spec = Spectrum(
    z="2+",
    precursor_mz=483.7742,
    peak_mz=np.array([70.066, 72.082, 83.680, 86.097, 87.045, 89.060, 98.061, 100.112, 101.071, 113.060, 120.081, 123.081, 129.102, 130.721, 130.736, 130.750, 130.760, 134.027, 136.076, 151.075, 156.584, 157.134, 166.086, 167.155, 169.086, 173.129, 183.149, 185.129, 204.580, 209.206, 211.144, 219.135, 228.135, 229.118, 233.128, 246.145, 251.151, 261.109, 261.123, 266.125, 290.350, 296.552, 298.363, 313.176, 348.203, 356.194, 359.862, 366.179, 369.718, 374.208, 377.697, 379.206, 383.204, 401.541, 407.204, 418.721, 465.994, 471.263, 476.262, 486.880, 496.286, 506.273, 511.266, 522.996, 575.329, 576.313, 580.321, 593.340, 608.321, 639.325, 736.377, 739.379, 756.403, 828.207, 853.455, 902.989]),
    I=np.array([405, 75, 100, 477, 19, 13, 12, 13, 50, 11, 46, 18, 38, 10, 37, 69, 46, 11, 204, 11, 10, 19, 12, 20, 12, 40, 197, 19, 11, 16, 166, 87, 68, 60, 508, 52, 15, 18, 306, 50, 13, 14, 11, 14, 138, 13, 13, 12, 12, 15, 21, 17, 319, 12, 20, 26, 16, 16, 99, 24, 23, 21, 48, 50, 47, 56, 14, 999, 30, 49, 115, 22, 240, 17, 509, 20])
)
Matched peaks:
| m/z | ion |
|---|---|
| 246.145 | y2+ +QV |
| 383.204 | y3+ +H |
| 496.286 | y4+ +I |
| 593.340 | y5+ +P |
| 756.403 | y6+ +Y |
| 853.455 | y7+ +P |
| 211.144 | b2+ +LP |
| 374.208 | b3+ +Y |
| 471.263 | b4+ +P |
| 228.135 | y2-H2O+ |
| 229.118 | y2-NH3+ |
| 366.179 | y3-NH3+ |
| 576.313 | y5-NH3+ |
| 739.379 | y6-NH3+ |
| 418.721 | y7-NH3++ |
| 356.194 | b3-H2O+ |
| 183.149 | a2+ |
| 233.128 | internal-PY-CO |
| 251.151 | internal-IH |
| 261.123 | internal-PY |
| 266.125 | internal-HQ |
| 348.203 | internal-PIH |
| 379.206 | internal-IHQ |
| 476.262 | internal-PIHQ |
| 511.266 | internal-YPIH |
| 608.321 | internal-PYPIH |
| 736.377 | internal-PYPIHQ |
| 70.066 | imm(P) |
| 72.082 | imm(V) |
| 86.097 | imm(L/I) |
| 101.071 | imm(Q) |
| 136.076 | imm(Y) |
First choice: LPYPIHQV
Estimated confidence: 99%
Calculated mass: 965.5335 Da
Mass error: +0.4 ppm
Share of listed intensity explained: 83%
Bond coverage: 6 of 7
Observed mass: 965.534 Da

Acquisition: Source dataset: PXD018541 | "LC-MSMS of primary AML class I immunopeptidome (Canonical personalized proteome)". Source organism: Homo sapiens. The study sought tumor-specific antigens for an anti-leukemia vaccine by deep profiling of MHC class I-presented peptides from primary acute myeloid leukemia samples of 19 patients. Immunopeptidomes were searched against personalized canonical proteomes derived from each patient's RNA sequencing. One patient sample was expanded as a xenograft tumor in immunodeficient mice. Recorded for this sample: material: leukemic blasts; clinical group: acute myeloid leukemia; extract: MHC class I peptides. Data were acquired on peptides that had not been treated with a protease. The measurements were made on Q Exactive HF.